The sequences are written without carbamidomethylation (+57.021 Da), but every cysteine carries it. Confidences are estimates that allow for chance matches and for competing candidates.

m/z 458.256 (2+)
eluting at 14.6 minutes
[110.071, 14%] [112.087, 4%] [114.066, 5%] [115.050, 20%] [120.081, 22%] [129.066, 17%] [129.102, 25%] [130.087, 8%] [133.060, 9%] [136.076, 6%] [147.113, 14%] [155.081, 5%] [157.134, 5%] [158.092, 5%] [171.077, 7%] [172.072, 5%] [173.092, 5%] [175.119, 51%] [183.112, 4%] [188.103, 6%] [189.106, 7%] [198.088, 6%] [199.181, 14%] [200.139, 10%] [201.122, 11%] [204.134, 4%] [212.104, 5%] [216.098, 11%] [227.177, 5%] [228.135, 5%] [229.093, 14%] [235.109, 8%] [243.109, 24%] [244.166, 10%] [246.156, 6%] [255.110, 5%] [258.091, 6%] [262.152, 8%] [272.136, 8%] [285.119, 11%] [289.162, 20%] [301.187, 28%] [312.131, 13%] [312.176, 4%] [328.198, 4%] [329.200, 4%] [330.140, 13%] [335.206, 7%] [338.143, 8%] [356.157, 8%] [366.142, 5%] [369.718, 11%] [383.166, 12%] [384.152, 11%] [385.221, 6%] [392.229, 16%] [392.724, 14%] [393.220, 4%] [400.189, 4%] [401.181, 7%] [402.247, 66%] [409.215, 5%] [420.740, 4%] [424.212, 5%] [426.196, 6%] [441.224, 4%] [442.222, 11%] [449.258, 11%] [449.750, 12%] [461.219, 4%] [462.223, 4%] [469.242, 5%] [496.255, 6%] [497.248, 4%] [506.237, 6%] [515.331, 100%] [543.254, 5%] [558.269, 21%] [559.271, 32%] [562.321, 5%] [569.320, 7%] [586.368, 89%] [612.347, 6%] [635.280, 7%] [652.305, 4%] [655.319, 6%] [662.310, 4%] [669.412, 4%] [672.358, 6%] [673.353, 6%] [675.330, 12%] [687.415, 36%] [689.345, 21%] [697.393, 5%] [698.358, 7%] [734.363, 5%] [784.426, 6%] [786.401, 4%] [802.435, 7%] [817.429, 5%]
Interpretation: GGNTAILNR [confident]
Modifications: none
Molecular formula: C37H66N14O13
Intensity explained: 50%
Species: Mus musculus
Precursor neutral mass: 914.497 Da
Marked peaks: [(175.119, "y1"), (289.162, "y2"), (402.247, "y3"), (515.331, "y4"), (586.368, "y5"), (687.415, "y6"), (115.050, "b2"), (229.093, "b3"), (330.140, "b4"), (401.181, "b5"), (158.092, "y1-NH3"), (272.136, "y2-NH3"), (385.221, "y3-NH3"), (335.206, "y6-H2O++"), (784.426, "y7-NH3"), (392.229, "y7-H2O++"), (420.740, "y8-H2O++"), (312.131, "b4-H2O"), (383.166, "b5-H2O"), (384.152, "b5-NH3"), (496.255, "b6-H2O"), (155.081, "internal TA-H2O"), (172.072, "internal GN"), (173.092, "internal TA"), (188.103, "internal NT-CO"), (198.088, "internal NT-H2O"), (199.181, "internal IL-CO"), (200.139, "internal LN-CO"), (216.098, "internal NT"), (227.177, "internal IL"), (228.135, "internal LN"), (112.087, "imm(R-NH3)")]
Likely co-fragmented peptide: GANLPCPGK [z=2] - b2 129.066, y1 147.113, y2 204.134, b3 243.109, y3 301.187, y4 461.219, y5 558.269

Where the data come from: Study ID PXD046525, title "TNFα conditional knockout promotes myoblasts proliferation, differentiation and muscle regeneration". Organism: Mus musculus. Sample details: material: primary myoblasts; genotype: floxed control (Tnf flox); time: 2 days differentiation; extract: nuclear protein fraction. Digest: trypsin. Instrument used: Orbitrap Exploris 480. Fragmentation used: HCD.